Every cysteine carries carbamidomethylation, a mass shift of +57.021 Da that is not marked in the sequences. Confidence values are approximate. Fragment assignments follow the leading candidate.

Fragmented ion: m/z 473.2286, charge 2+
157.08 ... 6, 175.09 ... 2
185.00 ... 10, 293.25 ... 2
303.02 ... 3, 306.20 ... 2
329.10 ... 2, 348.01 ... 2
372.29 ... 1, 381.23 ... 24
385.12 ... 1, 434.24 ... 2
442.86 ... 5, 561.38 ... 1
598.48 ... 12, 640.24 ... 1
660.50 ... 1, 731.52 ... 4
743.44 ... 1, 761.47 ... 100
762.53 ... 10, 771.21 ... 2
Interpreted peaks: {"y1": 175.09, "y4": 598.48, "y5": 761.47, "y5 2+": 381.23, "b2": 185.00, "b5": 640.24, "y5 M+1": 762.53}
Best hit: AIYEYMR
Estimated confidence: very likely, 95%
Mods: none
Molecular formula: C43H64N10O12S
Monoisotopic mass: 944.4426 Da
Mass error: +0.1 ppm
Protein's organism: Bacillus subtilis
Residues whose order the peaks leave open: A1-I2, E4-Y5

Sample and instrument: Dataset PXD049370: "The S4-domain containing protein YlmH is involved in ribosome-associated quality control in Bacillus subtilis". Organism: Bacillus subtilis subsp. subtilis str. 168. The sample: strain: 168; material: cells; medium: LB; extract: anti-FLAG affinity pull-down, in-gel tryptic digest. Proteolytic enzyme: trypsin. These spectra were measured on Q Exactive Plus. The fragment scans are low resolution (about ±0.5 m/z).